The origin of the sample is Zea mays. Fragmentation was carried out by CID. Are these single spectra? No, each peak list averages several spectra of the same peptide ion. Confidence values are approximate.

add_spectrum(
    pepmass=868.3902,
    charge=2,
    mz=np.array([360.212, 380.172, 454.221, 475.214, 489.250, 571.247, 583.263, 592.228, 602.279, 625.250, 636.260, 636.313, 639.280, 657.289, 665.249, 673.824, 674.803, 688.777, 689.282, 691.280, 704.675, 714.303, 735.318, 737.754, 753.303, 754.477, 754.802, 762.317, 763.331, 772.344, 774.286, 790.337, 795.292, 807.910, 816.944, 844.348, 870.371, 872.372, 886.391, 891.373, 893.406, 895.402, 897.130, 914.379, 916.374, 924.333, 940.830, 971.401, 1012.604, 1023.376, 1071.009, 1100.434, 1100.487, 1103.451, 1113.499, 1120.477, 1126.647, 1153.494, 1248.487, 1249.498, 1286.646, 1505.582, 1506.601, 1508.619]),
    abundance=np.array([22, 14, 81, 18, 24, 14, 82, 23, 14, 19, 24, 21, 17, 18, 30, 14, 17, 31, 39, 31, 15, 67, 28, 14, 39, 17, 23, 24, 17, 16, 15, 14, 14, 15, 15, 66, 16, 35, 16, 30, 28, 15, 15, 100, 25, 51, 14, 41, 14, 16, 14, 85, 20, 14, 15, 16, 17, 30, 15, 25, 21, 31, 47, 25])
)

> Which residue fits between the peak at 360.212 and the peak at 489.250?
Gap 129.038: glutamate (E), residue mass 129.043.

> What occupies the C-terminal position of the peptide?
L/I, leucine or isoleucine.

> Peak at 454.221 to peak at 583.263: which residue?
The observed gap, 129.042, agrees with the residue mass of glutamate (E), 129.043.

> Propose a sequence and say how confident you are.
AGEPVEMEAGEFEEVL, 99%

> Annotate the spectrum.
360.212 y_3, 454.221 b_5, 489.250 y_4, 583.263 b_6, 636.313 y_5, 657.289 int PVEMEA, 714.303 b_7, 886.391 a_9, 893.406 y_8, 914.379 b_9, 971.401 b_10, 1100.434 b_11, 1153.494 y_10, 1505.582 b_14, 1506.601 b_14 M+1

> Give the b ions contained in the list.
b5, b6, b7, b9, b10, b11 and b14.

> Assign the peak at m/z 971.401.
m/z 971.401 is due to b_10, that is, the first 10 residues (AGEPVEMEAG), charge 1+.

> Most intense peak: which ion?
The m/z 914.379 peak is b_9, meaning the first 9 residues (AGEPVEMEA), charge 1+.